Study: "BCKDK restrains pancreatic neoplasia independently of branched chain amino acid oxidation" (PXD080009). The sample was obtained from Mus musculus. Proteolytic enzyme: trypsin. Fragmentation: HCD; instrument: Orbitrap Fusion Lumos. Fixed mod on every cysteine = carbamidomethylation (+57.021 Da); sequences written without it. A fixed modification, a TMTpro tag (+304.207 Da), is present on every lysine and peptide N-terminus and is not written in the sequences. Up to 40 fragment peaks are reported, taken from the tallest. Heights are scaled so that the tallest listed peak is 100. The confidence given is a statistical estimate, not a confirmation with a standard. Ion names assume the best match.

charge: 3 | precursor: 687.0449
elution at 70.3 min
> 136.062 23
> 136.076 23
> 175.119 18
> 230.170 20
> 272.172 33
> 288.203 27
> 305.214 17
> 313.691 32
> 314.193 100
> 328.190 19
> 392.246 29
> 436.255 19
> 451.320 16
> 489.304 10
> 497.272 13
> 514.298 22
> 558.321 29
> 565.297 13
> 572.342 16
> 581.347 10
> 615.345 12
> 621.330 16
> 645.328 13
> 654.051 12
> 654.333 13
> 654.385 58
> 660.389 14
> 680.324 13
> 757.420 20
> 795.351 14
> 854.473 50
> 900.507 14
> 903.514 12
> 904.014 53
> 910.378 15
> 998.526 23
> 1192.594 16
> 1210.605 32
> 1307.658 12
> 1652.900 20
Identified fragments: -
Interpretation: unknown